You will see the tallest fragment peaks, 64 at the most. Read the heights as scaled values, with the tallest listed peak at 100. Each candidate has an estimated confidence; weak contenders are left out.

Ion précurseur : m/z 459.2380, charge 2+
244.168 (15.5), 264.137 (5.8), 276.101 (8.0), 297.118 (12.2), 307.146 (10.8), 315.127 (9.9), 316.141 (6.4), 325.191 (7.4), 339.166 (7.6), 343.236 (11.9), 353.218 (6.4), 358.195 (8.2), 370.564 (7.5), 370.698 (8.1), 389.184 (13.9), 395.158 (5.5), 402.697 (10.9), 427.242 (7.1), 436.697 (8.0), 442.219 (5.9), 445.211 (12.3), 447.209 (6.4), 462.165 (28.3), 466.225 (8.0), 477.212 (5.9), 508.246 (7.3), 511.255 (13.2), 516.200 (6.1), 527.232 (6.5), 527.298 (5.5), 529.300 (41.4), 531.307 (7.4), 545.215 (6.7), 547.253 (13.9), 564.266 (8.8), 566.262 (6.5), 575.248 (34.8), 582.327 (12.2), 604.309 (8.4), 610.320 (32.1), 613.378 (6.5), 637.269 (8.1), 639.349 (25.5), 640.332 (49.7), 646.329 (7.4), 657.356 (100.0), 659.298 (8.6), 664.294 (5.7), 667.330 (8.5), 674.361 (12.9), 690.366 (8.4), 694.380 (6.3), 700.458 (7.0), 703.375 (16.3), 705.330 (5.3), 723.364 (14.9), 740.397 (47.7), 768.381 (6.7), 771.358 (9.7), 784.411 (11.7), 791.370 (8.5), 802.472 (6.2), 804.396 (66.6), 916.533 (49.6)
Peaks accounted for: 657.356 [y(6)], 804.396 [y(7)], 640.332 [y(6)-NH3], 740.397 [y(7)-CH4SO], 529.300 [y(5)], 575.248 [b(5)], 610.320 [b(6)-CH4SO], 462.165 [int M(+15.99)QGE], 639.349 [y(6)-H2O], 244.168 [y(2)], 547.253 [a(5)], 389.184 [b(3)], 297.118 [int QGE-H2O], 343.236 [y(3)], 402.697 [y(7)++], 315.127 [int QGE], 771.358 [b(7)], 370.698 [y(7)-CH4SO++], 276.101 [int M(+15.99)Q], 427.242 [parent-CH4SO++]
Proposed sequence: LM(+15.99)QGEVPK
Estimated confidence: 99%
Mods: oxidation on M2 | Chemical formula: C39H68N10O13S | Calculated monoisotopic mass: 916.4688 Da | Matched intensity: 58% | Cleavages seen: 6 of 7 | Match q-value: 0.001 | Protein: Coiled-coil domain-containing protein 141 (Ccdc141, E9Q8Q6)

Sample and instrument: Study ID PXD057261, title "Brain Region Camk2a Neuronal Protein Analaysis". Sample organism: Mus musculus. Sample details: extract: BONCAT-labelled protein enrichment (DBCO beads). Proteins were subjected to digestion with trypsin. The mass spectrometer used for acquisition was timsTOF Pro.